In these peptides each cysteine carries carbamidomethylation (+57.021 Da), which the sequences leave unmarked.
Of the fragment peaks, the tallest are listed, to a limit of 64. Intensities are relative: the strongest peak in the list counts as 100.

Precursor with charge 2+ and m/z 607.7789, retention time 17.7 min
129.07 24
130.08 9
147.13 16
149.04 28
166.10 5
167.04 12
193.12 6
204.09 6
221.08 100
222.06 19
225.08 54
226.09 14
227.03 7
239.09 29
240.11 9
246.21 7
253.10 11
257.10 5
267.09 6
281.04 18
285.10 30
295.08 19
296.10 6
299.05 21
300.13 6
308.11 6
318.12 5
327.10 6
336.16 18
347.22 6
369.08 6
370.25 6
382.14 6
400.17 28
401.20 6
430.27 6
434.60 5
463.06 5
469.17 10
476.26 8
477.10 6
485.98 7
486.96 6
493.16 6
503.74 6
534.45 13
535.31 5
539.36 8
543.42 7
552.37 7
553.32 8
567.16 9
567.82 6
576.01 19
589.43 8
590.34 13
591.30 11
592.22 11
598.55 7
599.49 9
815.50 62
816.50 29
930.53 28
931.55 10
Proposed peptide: M(ox)HDPQNETVK (99%)
Modified residues: oxidation on M1; Elemental formula: C49H79N15O19S; Calculated monoisotopic mass: 1213.5397 Da; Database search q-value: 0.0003; Source protein: C2 domain-containing protein (Tb07.28B13.500, Q57WH0); Protein positions: 552-561; Protein's organism: Trypanosoma brucei
Marked peaks: 129.07 [y1-18] | 147.13 [y1] | 246.21 [y2] | 257.10 [a2] | 267.09 [b2-18] | 285.10 [b2] | 347.22 [y3] | 382.14 [b3-18] | 400.17 [b3] | 401.20 [b3+i] | 469.17 [a4] | 476.26 [y4] | 534.45 [y9(2+)] | 590.34 [y5] | 815.50 [y7] | 816.50 [y7+i] | 930.53 [y8] | 931.55 [y8+i]

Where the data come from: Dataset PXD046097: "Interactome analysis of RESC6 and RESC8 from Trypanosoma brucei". In terms of species, the sample is from Trypanosoma brucei. Experimental condition: strain: procyclic form 29-13; material: mitochondrial extract; extract: streptavidin pulldown of biotinylated proteins; genotype: RESC8-TurboID, RESC14 RNAi. The protease here was trypsin. Instrument: Orbitrap Fusion Lumos, HCD. The fragment scans are low resolution (about ±0.5 m/z).